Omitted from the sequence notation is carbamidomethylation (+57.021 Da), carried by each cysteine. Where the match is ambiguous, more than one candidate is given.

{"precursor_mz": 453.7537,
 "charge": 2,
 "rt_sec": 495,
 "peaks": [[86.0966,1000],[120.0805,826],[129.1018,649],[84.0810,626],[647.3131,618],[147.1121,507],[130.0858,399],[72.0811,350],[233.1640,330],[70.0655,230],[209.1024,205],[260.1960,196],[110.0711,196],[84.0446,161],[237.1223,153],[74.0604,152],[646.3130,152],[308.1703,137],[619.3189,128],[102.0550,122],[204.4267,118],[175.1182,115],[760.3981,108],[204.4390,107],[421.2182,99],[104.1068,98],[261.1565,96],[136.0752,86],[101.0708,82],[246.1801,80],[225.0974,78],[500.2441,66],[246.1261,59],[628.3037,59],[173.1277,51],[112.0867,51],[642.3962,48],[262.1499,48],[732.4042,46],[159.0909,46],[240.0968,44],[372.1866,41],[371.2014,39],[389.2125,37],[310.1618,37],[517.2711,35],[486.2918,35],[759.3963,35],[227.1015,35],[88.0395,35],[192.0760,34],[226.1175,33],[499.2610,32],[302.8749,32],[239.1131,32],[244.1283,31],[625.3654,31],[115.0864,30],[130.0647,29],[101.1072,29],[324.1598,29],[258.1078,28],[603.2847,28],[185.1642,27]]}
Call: TYRPEIK (95%)
Modifications: none
Intensity explained: 59%
Backbone bonds with an ion: 4 of 6
Protein match: Laminin subunit alpha-2 (Lama2, Q60675)
Protein positions: 2153-2159
Organism: Mus musculus
Observed mass: 905.493 Da
Explained peaks: 147.1121 = y1; 260.1960 = y2; 486.2918 = y4; 642.3962 = y5; 421.2182 = b3; 647.3131 = b5; 324.1598 = b5^2+; 760.3981 = b6; 129.1018 = y1-H2O; 130.0858 = y1-NH3; 625.3654 = y5-NH3; 372.1866 = b6-NH3^2+; 74.0604 = a1; 237.1223 = a2; 619.3189 = a5; 732.4042 = a6; 70.0655 = immonium P; 84.0446 = immonium E-H2O; 84.0810 = immonium K-NH3; 86.0966 = immonium L/I; 101.1072 = immonium K; 102.0550 = immonium E; 112.0867 = immonium R-NH3; 136.0752 = immonium Y

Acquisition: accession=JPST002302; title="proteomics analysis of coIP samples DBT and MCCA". Organism: Mus musculus. The enzyme used for digestion was trypsin. Mass spectrometer: Q Exactive. Fragmentation method: HCD.